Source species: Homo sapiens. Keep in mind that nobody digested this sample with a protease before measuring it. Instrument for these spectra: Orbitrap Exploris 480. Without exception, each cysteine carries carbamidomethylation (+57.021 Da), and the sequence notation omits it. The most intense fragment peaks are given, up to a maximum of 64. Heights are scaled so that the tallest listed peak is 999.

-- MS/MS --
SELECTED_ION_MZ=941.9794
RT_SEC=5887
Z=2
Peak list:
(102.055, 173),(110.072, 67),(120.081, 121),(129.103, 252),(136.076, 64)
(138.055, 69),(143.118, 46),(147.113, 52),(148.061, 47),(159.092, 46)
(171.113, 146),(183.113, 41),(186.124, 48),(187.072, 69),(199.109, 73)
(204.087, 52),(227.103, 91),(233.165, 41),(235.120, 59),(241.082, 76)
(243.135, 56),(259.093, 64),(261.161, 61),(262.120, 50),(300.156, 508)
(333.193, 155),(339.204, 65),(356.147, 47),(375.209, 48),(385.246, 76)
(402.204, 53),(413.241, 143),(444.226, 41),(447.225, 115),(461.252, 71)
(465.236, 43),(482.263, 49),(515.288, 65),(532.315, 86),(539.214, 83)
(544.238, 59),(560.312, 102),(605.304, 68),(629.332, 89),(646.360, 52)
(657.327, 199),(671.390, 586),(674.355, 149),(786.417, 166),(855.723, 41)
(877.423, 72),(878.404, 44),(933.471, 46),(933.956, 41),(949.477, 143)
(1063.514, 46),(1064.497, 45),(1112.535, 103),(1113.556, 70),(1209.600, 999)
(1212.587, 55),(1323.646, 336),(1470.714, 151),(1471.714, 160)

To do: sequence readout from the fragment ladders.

Precursor neutral mass is 1881.944 Da (m/z 941.9794, charge state 2+).

y series, read from the C-terminus, starting from water plus a proton (19.018):
y1 147.113: +128.095 = K
y2 333.193: +186.080 = W
y3 461.252: +128.059 = Q
y5 671.390: +210.138 = a gap that fits L/I + P (order open)
y6 786.417: +115.027 = D
y7 949.477: +163.060 = Y
y8 1112.535: +163.058 = Y
y9 1209.600: +97.065 = P
y10 1323.646: +114.046 = N
y11 1470.714: +147.068 = F
Gap between the last y ion and the whole peptide (MH+): 412.24 = unidentified residues

Here is the b series, read from the N-terminus and starting from a proton (1.007):
b2 171.113: +170.106 = a gap that fits A + V, or G + L/I (order open)
b3 300.156: +129.043 = E
b4 413.241: +113.085 = L/I
b5 560.312: +147.071 = F
b6 674.355: +114.043 = N

The steps fix [170.106]ELFNPYYD[210.138]QWK, where a mass stands for residues that they leave open. I and L are not distinguished.

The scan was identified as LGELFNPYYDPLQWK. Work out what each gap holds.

170.106 = LG (calculated 170.106)
210.138 = PL (calculated 210.137)
Calculated mass 1881.930 Da; observed 1881.944 Da.

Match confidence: 0.99
Assignments:
mz,ion
102.055,E immonium
120.081,F immonium
129.103,y1-H2O
136.076,Y immonium
143.118,a2
147.113,y1
159.092,W immonium
171.113,b2
187.072,int. GE
233.165,int. LF-CO
243.135,int. EL
261.161,int. LF
262.120,int. FN
300.156,b3
333.193,y2
339.204,int. PLQ
385.246,a4
413.241,b4
444.226,y3-NH3
447.225,int. GELF
461.252,y3
532.315,a5
539.214,int. PYYD
560.312,b5
605.304,y9^2+
646.360,a6
657.327,b6-NH3
671.390,y5
674.355,b6
786.417,y6
933.471,precursor-NH3^2+
949.477,y7
1112.535,y8
1209.600,y9
1323.646,y10
1470.714,y11
1471.714,y11 isotope